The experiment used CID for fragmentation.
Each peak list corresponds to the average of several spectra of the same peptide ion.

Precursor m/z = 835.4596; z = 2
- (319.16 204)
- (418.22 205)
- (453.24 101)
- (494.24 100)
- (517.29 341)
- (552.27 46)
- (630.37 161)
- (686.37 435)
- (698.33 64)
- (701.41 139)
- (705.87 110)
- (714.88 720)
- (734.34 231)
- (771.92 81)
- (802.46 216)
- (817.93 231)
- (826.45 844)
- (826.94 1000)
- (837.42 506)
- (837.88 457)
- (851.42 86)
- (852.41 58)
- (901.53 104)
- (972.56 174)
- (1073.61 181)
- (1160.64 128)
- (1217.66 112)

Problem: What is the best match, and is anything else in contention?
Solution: QLGPGGSTAVTAIVVDGK (0.99)

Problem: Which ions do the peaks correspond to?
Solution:
  319.16 y3
  418.22 y4
  453.24 b5
  517.29 y5
  630.37 y6
  686.37 y15^2
  698.33 b8
  701.41 y7
  705.87 y16-H2O^2
  714.88 y16^2
  802.46 y8
  826.45 precursor-H2O^2
  826.94 precursor-NH3^2
  851.42 b10-NH3
  901.53 y9
  972.56 y10
  1073.61 y11
  1160.64 y12
  1217.66 y13

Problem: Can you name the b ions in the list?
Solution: b5 and b8.

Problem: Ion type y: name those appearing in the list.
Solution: y3, y4, y5, y6, y7, y8, y9, y10, y11, y12, y13, y15 and y16.

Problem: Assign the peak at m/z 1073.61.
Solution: m/z 1073.61 is due to y11, that is, the last 11 residues (TAVTAIVVDGK), charge 1+.

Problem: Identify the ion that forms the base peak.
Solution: The peak at m/z 826.94 belongs to precursor-NH3^2, i.e. the whole peptide after loss of ammonia.